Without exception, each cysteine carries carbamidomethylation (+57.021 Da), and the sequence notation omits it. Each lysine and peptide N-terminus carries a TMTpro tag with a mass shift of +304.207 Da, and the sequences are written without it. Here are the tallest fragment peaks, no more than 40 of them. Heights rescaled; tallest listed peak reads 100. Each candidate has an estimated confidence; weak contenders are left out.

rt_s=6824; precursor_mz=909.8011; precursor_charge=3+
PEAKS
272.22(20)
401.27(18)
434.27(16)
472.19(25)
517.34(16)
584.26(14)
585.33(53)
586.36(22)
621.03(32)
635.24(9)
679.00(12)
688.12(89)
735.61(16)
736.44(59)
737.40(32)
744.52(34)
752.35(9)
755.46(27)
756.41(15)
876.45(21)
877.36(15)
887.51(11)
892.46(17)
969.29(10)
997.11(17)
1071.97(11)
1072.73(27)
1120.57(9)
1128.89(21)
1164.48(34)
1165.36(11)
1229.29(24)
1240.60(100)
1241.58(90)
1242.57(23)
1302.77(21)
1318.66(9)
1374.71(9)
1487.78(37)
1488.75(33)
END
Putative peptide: ESNTPAPSTQGLPDSWGIIAEPR [probable]
Calculated mass: 2726.3836 Da
Explained intensity: 79%
Bonds covered: 10 of 22
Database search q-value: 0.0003
From protein: Insulin receptor substrate 4 (IRS4, O14654)
Position in protein: 930-952
Precursor neutral mass: 2726.381 Da
Residues the ladder does not order: S2-N3, P5-G11, P13-W16, G17-I18, P22-R23
Ion assignments:
y(2)	272.22
y(3)	401.27
b(1)	434.27
y(4)	472.19
y(5)	585.33
y(5) 13C	586.36
y(11)^2	621.03
b(3)	635.24
b(11)-H2O^2	679.00
b(11)^2	688.12
b(12)-H2O^2	735.61
b(4)	736.44
b(4) 13C	737.40
b(12)^2	744.52
y(7)	755.46
y(7) 13C	756.41
a(6)	876.45
b(6)-NH3	887.51
b(18)^2	1071.97
b(19)^2	1128.89
b(20)^2	1164.48
y(11)	1240.60
y(11) 13C	1241.58
b(11)	1374.71
b(12)	1487.78
b(12) 13C	1488.75

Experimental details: Sample: Homo sapiens. Experimental condition: strain: HEK293; material: streptavidin pulldown of cell lysate; extract: biotinylated proteins (BASU proximity labelling, streptavidin enrichment); mixed conditions: ZIKV sfRNA-BoxB or control RNA motif, Zika virus or mock infection. The protease here was trypsin. Mass spectrometer: Q Exactive HF. Fragmentation method: CID. Low-resolution MS/MS; allow 0.5 m/z on fragment masses.